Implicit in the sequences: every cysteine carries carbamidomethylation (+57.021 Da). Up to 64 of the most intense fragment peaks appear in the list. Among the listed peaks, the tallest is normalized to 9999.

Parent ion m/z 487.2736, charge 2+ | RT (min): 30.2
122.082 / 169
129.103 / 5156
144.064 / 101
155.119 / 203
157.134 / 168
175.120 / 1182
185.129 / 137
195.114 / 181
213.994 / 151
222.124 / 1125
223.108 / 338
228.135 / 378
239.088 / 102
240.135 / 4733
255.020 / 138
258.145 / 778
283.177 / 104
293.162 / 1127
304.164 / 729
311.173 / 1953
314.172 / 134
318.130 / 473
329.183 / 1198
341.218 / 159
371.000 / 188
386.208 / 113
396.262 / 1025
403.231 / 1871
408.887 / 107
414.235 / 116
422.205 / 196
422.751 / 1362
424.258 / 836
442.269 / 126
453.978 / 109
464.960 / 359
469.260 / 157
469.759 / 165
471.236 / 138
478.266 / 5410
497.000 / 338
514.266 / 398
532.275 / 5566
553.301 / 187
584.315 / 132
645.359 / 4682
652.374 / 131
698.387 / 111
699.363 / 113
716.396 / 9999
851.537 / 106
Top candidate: EKAIEVER 0.99
Modifications: none; Molecular formula: C41H72N12O15; Theoretical neutral mass: 972.5240 Da; Cleavages seen: 7 of 7
Peak annotations:
* 157.13 = int. AI-CO
* 175.12 = y1
* 185.13 = int. AI
* 240.14 = b2-H2O
* 258.15 = b2
* 304.16 = y2
* 311.17 = b3-H2O
* 314.17 = int. AIE
* 329.18 = b3
* 386.21 = y3-NH3
* 403.23 = y3
* 414.24 = y7-NH3²⁺
* 422.75 = y7²⁺
* 424.26 = b4-H2O
* 442.27 = b4
* 478.27 = parent-H2O²⁺
* 514.27 = y4-H2O
* 532.28 = y4
* 553.30 = b5-H2O
* 645.36 = y5
* 652.37 = b6-H2O
* 698.39 = y6-H2O
* 699.36 = y6-NH3
* 716.40 = y6

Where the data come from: Species: Homo sapiens. enzyme=trypsin. These are HCD spectra.